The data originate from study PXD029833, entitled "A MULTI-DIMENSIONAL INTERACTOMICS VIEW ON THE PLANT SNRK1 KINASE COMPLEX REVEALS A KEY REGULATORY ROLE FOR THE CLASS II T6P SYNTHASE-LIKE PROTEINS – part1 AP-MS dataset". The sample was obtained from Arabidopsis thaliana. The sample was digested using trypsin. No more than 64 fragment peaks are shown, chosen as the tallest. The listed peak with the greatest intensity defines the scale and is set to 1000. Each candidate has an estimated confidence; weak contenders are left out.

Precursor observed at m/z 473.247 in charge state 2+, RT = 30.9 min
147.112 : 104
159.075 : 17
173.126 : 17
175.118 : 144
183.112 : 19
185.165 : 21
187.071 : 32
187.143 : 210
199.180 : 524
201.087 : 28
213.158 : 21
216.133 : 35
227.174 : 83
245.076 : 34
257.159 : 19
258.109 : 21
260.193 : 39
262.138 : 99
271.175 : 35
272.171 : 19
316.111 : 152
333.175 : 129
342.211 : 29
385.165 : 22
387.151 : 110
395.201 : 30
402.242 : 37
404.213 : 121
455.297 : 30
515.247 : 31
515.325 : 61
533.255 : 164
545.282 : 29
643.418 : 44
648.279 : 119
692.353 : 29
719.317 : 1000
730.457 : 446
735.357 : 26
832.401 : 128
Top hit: LIADEAADK
Estimated confidence: near certain
Elemental formula: C40H68N10O16
Theoretical neutral mass: 944.4815 Da
Intensity explained: 68%
Backbone bonds with an ion: 8 of 8
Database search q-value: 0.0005
Neutral mass: 944.479 Da
Order not fixed by the main ion series: none
Peak annotations:
- 147.112: y1+
- 262.138: y2+
- 333.175: y3+
- 404.213: y4+
- 533.255: y5+
- 648.279: y6+
- 719.317: y7+
- 832.401: y8+
- 227.174: b2+
- 515.247: y5-H2O+
- 199.180: a2+
- 159.075: internal-AD-CO
- 187.071: internal-AD
- 201.087: internal-EA
- 245.076: internal-DE
- 258.109: internal-AAD
- 316.111: internal-ADE
- 387.151: internal-ADEA